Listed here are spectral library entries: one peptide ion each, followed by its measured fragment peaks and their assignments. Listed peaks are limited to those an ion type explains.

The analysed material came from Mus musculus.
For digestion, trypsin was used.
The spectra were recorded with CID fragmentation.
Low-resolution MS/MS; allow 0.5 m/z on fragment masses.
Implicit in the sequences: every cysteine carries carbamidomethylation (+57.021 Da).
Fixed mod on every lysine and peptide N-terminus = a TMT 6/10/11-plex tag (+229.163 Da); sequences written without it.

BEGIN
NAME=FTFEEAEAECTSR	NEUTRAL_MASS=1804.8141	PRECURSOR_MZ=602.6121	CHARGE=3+
Product m/z|I|assignment
577.9|100.00|b8^2
542.3|77.03|b7^2
652.2|56.70|y5
477.8|47.64|b6^2
642.4|41.61|b9^2
723.2|37.84|y6
523.2|31.29|y4
596.6|23.53|precursor-H2O^3
807.3|20.17|b12-H2O^2
883.5|20.15|b5
772.9|16.22|b11^2
363.2|16.13|y3
262.2|15.82|y2 or y4^2
852.3|15.40|y7
442.2|13.20|b5^2
754.5|11.02|b4
1083.5|9.74|b7
954.4|9.09|b6
462.3|8.94|y8^2
722.2|8.86|b10^2
362.3|7.42|y6^2
526.8|6.29|y9^2
715.4|6.23|y12^2
END
Assignment confidence: 99%

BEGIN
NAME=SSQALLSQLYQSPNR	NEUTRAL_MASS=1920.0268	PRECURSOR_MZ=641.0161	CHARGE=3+
Product m/z|I|assignment
579.4|100.00|b9^2
661.0|52.20|b10^2
635.0|50.83|precursor-H2O^3
473.1|43.19|y4
768.5|38.26|b12^2
764.1|22.75|y6
725.0|18.38|b11^2
415.4|15.27|b6^2
386.1|14.72|y3
765.2|13.02|y6 13C
522.8|12.09|b8^2
474.1|10.54|y4 13C
829.2|9.90|b6
601.1|9.89|y5
458.8|9.13|b7^2
877.3|5.31|y7
830.3|4.95|b6 13C
387.0|4.20|y3 13C
546.9|3.34|y9^2
1044.3|2.92|b8
746.1|2.81|y6-H2O
602.1|2.61|y5 13C
878.2|2.15|y7 13C
1045.4|1.24|b8 13C
END
Assignment confidence: 99%